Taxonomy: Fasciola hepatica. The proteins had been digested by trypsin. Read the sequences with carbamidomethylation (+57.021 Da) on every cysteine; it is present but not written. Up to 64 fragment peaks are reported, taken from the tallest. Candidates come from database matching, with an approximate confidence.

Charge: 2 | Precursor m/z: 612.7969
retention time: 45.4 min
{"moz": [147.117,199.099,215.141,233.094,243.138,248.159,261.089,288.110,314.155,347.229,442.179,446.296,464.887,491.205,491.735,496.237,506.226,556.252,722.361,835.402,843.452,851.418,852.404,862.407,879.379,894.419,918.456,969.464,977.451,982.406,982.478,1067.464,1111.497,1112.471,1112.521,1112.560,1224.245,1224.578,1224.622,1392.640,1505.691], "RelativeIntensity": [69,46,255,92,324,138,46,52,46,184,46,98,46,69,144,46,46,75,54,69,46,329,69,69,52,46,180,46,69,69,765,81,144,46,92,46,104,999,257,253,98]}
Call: IEMEM(+15.99)EVVTK (very strong, 98%)
Modified residues: oxidation on M5 | Formula: C51H89N11O19S2 | Theoretical neutral mass: 1223.5778 Da | Bonds covered: 7 of 9 | Neutral mass: 1223.579 Da | Order taken from the database: M5-E6, T9-K10
Fragment assignments: 248.16: y2, 347.23: y3, 446.30: y4, 722.36: y6, 851.42: y7, 491.74: y8++, 1111.50: y9, 556.25: y9++, 243.14: b2, 977.45: b8, 918.46: y8-CH4SO, 215.14: a2, 1224.58: prec